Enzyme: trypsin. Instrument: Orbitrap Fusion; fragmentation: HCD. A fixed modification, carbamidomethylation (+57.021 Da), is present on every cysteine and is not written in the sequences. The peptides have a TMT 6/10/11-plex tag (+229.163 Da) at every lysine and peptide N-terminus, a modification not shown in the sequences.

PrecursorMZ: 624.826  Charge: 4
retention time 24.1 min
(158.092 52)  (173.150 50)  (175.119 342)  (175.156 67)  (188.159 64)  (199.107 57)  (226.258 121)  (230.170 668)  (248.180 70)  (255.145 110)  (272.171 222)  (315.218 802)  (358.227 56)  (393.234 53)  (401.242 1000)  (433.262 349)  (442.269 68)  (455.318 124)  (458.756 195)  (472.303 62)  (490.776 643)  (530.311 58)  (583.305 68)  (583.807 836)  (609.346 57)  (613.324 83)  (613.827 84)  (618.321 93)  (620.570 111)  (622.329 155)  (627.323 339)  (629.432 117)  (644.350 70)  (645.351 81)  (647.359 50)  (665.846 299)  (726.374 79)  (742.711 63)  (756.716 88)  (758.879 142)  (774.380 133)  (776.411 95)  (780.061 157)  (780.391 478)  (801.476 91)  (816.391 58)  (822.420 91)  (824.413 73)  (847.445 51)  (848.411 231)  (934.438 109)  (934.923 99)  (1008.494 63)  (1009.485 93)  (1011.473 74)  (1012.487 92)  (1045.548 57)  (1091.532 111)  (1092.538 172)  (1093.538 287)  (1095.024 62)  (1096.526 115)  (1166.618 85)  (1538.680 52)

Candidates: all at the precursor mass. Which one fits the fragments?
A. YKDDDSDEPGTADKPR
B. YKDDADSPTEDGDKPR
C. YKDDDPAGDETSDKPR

B

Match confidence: near certain, 99%
Peak identities:
175.119: y1
272.171: y2
629.432: y3
315.218: y3 2+
801.476: y5
401.242: y5 2+
458.756: y6 2+
1045.548: y7
622.329: y9 2+
665.846: y10 2+
758.879: y12 2+
816.391: y13 2+
393.234: b1
433.262: b3 2+
490.776: b4 2+
1166.618: b6
583.807: b6 2+
627.323: b7 2+
726.374: b9 2+
848.411: b11 2+
934.438: b13 2+
158.092: y1-NH3
255.145: y2-NH3
613.324: y9-H2O 2+
618.321: b7-H2O 2+
620.570: prec-NH3 4+
199.107: internal-PT
455.318: internal-KP
530.311: internal-GDK
230.170: cleaved tag
613.827: y9-H2O 2+ M+1